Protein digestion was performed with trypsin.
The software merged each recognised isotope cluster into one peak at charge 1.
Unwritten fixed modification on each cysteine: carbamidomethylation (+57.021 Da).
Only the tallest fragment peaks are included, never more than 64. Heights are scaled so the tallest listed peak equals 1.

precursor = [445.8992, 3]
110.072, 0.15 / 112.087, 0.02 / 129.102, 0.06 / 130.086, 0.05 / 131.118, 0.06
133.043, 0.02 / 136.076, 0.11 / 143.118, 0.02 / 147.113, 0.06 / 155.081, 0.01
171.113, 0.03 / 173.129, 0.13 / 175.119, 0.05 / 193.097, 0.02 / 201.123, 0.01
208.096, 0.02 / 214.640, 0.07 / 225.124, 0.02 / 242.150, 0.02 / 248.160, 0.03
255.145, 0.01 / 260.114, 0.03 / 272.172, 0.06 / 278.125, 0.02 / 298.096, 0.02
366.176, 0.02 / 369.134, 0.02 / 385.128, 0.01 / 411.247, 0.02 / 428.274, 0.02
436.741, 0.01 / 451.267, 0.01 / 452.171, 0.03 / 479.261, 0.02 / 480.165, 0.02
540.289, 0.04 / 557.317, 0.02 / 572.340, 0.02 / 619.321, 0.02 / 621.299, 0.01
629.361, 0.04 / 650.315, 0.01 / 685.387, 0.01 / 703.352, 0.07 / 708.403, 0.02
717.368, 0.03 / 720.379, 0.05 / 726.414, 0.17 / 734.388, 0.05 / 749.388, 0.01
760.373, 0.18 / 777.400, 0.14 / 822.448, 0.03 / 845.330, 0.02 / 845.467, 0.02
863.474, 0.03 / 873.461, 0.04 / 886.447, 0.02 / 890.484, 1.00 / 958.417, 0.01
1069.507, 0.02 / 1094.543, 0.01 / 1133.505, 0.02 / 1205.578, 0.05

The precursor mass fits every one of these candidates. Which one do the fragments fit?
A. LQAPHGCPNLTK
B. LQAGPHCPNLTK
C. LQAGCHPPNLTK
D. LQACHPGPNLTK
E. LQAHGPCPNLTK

Which one? D, LQACHPGPNLTK.

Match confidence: confident
Annotation:
- 147.11: y1
- 248.16: y2
- 572.34: y5
- 629.36: y6
- 726.41: y7
- 863.47: y8
- 1094.54: y10
- 242.15: b2
- 129.10: y1-H2O
- 130.09: y1-NH3
- 708.40: y7-H2O
- 845.47: y8-H2O
- 1205.58: y11-NH3
- 225.12: b2-NH3
- 958.42: b9-NH3
- 366.18: internal-PGPN
- 369.13: internal-ACH
- 452.17: internal-CHPG
- 479.26: internal-PGPNL
- 110.07: imm. H
- 133.04: imm. C(cam)